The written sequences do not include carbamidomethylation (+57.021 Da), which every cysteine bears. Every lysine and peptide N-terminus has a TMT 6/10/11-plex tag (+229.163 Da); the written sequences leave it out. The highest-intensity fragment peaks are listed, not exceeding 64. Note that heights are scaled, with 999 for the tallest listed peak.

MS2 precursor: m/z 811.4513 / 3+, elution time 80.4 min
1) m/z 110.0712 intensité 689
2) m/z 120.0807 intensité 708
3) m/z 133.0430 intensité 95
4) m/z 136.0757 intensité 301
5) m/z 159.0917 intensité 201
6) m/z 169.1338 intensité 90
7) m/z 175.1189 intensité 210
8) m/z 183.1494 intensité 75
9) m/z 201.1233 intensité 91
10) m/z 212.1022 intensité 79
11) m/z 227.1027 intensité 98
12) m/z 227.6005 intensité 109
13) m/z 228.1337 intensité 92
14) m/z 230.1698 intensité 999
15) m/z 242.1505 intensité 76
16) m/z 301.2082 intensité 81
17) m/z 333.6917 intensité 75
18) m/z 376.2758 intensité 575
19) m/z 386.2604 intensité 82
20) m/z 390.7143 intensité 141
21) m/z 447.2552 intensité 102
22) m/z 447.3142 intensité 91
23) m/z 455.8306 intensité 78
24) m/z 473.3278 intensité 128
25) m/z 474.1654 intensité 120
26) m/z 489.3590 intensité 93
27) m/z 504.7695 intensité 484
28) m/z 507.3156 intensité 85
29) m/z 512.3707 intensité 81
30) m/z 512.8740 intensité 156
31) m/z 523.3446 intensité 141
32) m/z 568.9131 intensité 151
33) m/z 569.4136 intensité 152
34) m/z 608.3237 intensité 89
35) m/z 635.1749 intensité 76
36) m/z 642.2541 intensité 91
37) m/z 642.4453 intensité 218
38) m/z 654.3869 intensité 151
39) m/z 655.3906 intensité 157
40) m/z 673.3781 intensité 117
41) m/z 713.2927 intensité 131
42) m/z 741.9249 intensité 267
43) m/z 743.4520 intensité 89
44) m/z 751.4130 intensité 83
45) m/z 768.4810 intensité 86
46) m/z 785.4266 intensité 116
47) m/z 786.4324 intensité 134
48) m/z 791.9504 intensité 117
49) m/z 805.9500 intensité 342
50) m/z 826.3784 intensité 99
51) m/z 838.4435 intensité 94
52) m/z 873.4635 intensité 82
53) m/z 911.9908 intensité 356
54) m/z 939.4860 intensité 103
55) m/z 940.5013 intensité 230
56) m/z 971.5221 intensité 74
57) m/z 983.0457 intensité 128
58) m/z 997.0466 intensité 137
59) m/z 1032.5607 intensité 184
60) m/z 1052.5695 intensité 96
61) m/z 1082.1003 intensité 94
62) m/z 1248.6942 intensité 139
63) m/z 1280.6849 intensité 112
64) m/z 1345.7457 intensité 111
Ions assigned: 175.12 = y1 | 751.41 = y7 | 838.44 = y8 | 939.49 = y9 | 1052.57 = y10 | 1248.69 = y12 | 1345.75 = y13 | 673.38 = y13++ | 301.21 = b1 | 786.43 = b5 | 873.46 = b6 | 120.08 = imm(F) | 159.09 = imm(W) | 230.17 = cleaved tag
Possible sequences:
  AIWGESLTPPVLTSFTTGGLR	99%
Modifications: only the fixed ones; Calculated monoisotopic mass: 2431.3314 Da; Error: +0.3 ppm; Matched intensity: 29%

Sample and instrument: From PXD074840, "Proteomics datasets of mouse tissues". Biological source: Mus musculus. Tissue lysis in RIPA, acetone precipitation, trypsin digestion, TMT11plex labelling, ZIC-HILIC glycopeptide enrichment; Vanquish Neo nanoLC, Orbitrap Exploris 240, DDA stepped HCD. Sample details: strain: C57BL/6N; sex: male and female mixed in TMT set. Enzyme: trypsin. Spectra were recorded on Orbitrap Exploris 240 using HCD fragmentation.